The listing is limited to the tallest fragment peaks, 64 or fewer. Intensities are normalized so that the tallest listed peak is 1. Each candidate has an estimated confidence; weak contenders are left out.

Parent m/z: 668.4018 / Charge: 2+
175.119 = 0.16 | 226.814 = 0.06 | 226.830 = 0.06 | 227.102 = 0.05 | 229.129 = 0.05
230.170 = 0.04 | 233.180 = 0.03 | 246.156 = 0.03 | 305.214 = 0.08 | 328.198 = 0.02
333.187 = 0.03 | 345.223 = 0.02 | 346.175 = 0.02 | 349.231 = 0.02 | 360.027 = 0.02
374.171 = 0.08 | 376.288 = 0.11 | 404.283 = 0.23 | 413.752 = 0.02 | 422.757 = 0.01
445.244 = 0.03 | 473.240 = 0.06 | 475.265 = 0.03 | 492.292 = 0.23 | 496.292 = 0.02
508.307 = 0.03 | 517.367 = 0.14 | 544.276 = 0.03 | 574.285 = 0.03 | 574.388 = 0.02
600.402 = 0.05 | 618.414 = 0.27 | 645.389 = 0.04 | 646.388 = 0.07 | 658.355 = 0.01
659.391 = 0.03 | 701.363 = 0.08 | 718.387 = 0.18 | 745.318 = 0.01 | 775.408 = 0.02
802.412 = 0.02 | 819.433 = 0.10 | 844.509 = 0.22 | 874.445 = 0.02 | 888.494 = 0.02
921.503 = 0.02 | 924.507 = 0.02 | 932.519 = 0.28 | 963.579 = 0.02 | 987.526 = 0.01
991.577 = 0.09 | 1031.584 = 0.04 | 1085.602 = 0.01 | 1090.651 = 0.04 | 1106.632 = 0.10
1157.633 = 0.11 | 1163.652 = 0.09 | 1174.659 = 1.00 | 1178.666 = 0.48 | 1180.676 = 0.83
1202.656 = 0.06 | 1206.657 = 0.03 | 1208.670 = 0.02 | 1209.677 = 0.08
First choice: (+304.21)-VLTPEFVAR
Confidence in the match: 0.99
Elemental formula: C56[13C]7H103N13[15N]2O16 | Calculated mass: 1334.7883 Da | Mass error: +0.6 ppm | Intensity explained: 42% | Measured neutral mass: 1334.789 Da
Identified fragments:
| m/z | ion |
|---|---|
| 175.119 | y1 |
| 229.129 | y2-NH3 |
| 246.156 | y2 |
| 305.214 | whole tag |
| 328.198 | y3-NH3 |
| 345.223 | y3 |
| 374.171 | internal PEF |
| 376.288 | a1 |
| 404.283 | b1 |
| 473.240 | internal PEFV |
| 475.265 | y4-NH3 |
| 492.292 | y4 |
| 517.367 | b2 |
| 544.276 | internal PEFVA |
| 600.402 | b3-H2O |
| 618.414 | b3 |
| 659.391 | p-H2O^2 |
| 701.363 | y6-NH3 |
| 718.387 | y6 |
| 802.412 | y7-NH3 |
| 819.433 | y7 |
| 844.509 | b5 |
| 932.519 | y8 |
| 963.579 | a6 |
| 991.577 | b6 |
| 1090.651 | b7 |

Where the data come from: The proteins were cleaved with trypsin. The data come from Orbitrap Fusion Lumos.